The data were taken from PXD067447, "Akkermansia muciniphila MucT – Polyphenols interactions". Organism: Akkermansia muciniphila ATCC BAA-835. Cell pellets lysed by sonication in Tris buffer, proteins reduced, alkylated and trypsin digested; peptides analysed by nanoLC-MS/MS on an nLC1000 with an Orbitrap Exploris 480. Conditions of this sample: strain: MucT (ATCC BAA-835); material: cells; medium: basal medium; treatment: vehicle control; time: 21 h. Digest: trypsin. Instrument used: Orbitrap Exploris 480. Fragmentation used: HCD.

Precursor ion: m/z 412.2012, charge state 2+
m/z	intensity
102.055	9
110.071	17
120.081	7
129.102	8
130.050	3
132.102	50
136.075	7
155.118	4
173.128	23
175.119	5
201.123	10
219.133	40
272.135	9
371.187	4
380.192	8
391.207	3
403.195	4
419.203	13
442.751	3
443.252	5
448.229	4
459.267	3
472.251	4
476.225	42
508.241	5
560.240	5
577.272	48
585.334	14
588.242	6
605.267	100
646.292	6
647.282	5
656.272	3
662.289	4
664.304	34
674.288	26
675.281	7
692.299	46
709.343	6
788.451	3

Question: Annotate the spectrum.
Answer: 132.102 (y1 +L), 219.133 (y2 +S), 272.135 (b2 +RD), 419.203 (b3 +F), 476.225 (b4 +G), 605.267 (b5 +E), 692.299 (b6 +S), 201.123 (y2-H2O), 588.242 (b5-NH3), 674.288 (b6-H2O), 391.207 (a3), 448.229 (a4), 577.272 (a5), 664.304 (a6), 403.195 (parent-H2O^2), 102.055 (immonium E), 120.081 (immonium F)

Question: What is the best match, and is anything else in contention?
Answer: RDFGESL - almost certain

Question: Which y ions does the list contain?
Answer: y1 and y2.

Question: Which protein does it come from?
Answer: Tryptophanase (Amuc_1995, B2UP35), residues 481 to 487.

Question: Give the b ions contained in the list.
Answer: b2, b3, b4, b5 and b6.

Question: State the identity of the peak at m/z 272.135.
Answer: m/z 272.135 is b2: the first 2 residues (RD), charge 1+.